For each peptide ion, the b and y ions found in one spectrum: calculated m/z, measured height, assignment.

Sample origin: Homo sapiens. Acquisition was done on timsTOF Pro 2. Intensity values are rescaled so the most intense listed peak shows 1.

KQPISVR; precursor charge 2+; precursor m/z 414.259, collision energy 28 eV
pico 571.356 intens. 1.000 [y5]
pico 554.330 intens. 0.662 [b5]
pico 699.415 intens. 0.388 [y6]
pico 474.303 intens. 0.360 [y4]
pico 361.219 intens. 0.353 [y3]

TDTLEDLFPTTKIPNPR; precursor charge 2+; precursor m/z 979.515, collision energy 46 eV
pico 1398.774 intens. 1.000 [y12]
pico 560.256 intens. 0.940 [b5]
pico 431.214 intens. 0.692 [b4]
pico 935.436 intens. 0.641 [b8]
pico 1170.663 intens. 0.624 [y10]
pico 724.446 intens. 0.547 [y6]
pico 1475.763 intens. 0.521 [b13]
pico 596.352 intens. 0.496 [y5]
pico 483.267 intens. 0.444 [y4]
pico 825.494 intens. 0.436 [y7]
pico 1527.817 intens. 0.419 [y13]
pico 675.283 intens. 0.385 [b6]
pico 788.367 intens. 0.299 [b7]
pico 1023.595 intens. 0.265 [y9]
pico 1362.679 intens. 0.103 [b12]

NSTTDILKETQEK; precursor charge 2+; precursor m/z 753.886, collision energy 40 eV
pico 762.399 intens. 1.000 [y6]
pico 634.304 intens. 0.894 [y5]
pico 1002.510 intens. 0.824 [b9]
pico 988.567 intens. 0.812 [y8]
pico 875.483 intens. 0.753 [y7]
pico 1103.594 intens. 0.682 [y9]
pico 404.214 intens. 0.624 [y3]
pico 632.289 intens. 0.376 [b6]
pico 1204.642 intens. 0.282 [y10]

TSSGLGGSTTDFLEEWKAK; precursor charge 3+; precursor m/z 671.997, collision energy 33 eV
pico 913.452 intens. 1.000 [y17++]
pico 346.245 intens. 0.853 [y3]
pico 869.936 intens. 0.853 [y16++]
pico 727.862 intens. 0.760 [y12++]
pico 525.785 intens. 0.698 [y8++]
pico 756.372 intens. 0.651 [y13++]
pico 532.324 intens. 0.628 [y4]
pico 633.822 intens. 0.558 [y10++]
pico 333.140 intens. 0.535 [b4]
pico 1568.759 intens. 0.527 [y14]
pico 784.883 intens. 0.496 [y14++]
pico 661.367 intens. 0.488 [y5]
pico 841.425 intens. 0.403 [y15++]
pico 1111.490 intens. 0.380 [b12]
pico 1353.617 intens. 0.364 [b14]
pico 790.409 intens. 0.349 [y6]
pico 1165.589 intens. 0.349 [y9]
pico 956.968 intens. 0.302 [y18++]
pico 964.422 intens. 0.302 [b11]
pico 1050.562 intens. 0.287 [y8]
pico 1266.636 intens. 0.264 [y10]
pico 647.299 intens. 0.248 [b8]
pico 1511.738 intens. 0.093 [y13]
pico 452.250 intens. 0.070 [y7++]
pico 903.493 intens. 0.070 [y7]

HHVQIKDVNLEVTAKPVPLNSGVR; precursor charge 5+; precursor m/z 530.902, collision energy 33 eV
pico 502.252 intens. 1.000 [b4]
pico 536.288 intens. 0.923 [b9++]
pico 592.830 intens. 0.820 [b10++]
pico 479.267 intens. 0.786 [b8++]
pico 1066.637 intens. 0.735 [y10]
pico 706.886 intens. 0.727 [b12++]
pico 374.194 intens. 0.615 [b3]
pico 645.368 intens. 0.598 [y6]
pico 533.822 intens. 0.573 [y10++]
pico 657.352 intens. 0.556 [b11++]
pico 275.125 intens. 0.530 [b2]
pico 1071.569 intens. 0.496 [b9]
pico 938.542 intens. 0.470 [y9]
pico 742.421 intens. 0.461 [y7]
pico 615.336 intens. 0.453 [b5]
pico 418.241 intens. 0.444 [y4]
pico 532.284 intens. 0.402 [y5]
pico 957.526 intens. 0.402 [b8]
pico 743.431 intens. 0.367 [b6]
pico 1137.674 intens. 0.077 [y11]

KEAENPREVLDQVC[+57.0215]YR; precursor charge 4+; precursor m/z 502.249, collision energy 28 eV
pico 498.213 intens. 1.000 [y3]
pico 641.325 intens. 0.822 [b11++]
pico 527.270 intens. 0.764 [b9++]
pico 597.281 intens. 0.694 [y4]
pico 705.355 intens. 0.618 [b12++]
pico 1053.532 intens. 0.611 [b9]
pico 583.812 intens. 0.605 [b10++]
pico 754.889 intens. 0.592 [b13++]
pico 725.340 intens. 0.567 [y5]
pico 329.182 intens. 0.497 [b3]
pico 338.182 intens. 0.376 [y2]
pico 572.267 intens. 0.312 [b5]
pico 458.225 intens. 0.274 [b4]
pico 669.320 intens. 0.248 [b6]
pico 1281.643 intens. 0.223 [b11]
pico 840.367 intens. 0.166 [y6]
pico 954.464 intens. 0.134 [b8]
pico 825.421 intens. 0.057 [b7]

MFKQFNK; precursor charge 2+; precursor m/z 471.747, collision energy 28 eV
pico 664.378 intens. 1.000 [y5]
pico 811.446 intens. 0.932 [y6]
pico 536.283 intens. 0.604 [y4]
pico 261.156 intens. 0.400 [y2]
pico 535.270 intens. 0.336 [b4]
pico 796.381 intens. 0.285 [b6]
pico 682.338 intens. 0.281 [b5]
pico 407.211 intens. 0.260 [b3]
pico 408.224 intens. 0.251 [y3]

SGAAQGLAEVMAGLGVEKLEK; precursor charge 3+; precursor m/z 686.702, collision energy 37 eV
pico 587.829 intens. 1.000 [y11++]
pico 486.790 intens. 0.991 [y9++]
pico 822.455 intens. 0.948 [y16++]
pico 886.485 intens. 0.871 [y17++]
pico 701.884 intens. 0.802 [y13++]
pico 522.308 intens. 0.759 [y10++]
pico 1043.609 intens. 0.759 [y10]
pico 1273.718 intens. 0.681 [y12]
pico 922.003 intens. 0.672 [y18++]
pico 415.194 intens. 0.664 [b5]
pico 517.334 intens. 0.655 [y4]
pico 637.363 intens. 0.604 [y12++]
pico 389.239 intens. 0.595 [y3]
pico 745.445 intens. 0.595 [y6]
pico 585.299 intens. 0.586 [b7]
pico 957.522 intens. 0.586 [y19++]
pico 793.945 intens. 0.552 [y15++]
pico 972.572 intens. 0.535 [y9]
pico 915.551 intens. 0.509 [y8]
pico 802.467 intens. 0.500 [y7]
pico 737.403 intens. 0.491 [y14++]
pico 1402.761 intens. 0.448 [y13]
pico 287.135 intens. 0.388 [b4]
pico 785.379 intens. 0.354 [b9]
pico 884.447 intens. 0.354 [b10]
pico 472.215 intens. 0.319 [b6]
pico 1174.650 intens. 0.241 [y11]
pico 1015.488 intens. 0.095 [b11]
pico 646.377 intens. 0.086 [y5]

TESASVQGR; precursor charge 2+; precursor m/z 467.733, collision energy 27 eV
pico 459.267 intens. 1.000 [y4]
pico 546.299 intens. 0.817 [y5]
pico 704.369 intens. 0.644 [y7]
pico 360.199 intens. 0.426 [y3]
pico 617.337 intens. 0.383 [y6]
pico 833.411 intens. 0.374 [y8]
pico 318.130 intens. 0.287 [b3]
pico 476.199 intens. 0.261 [b5]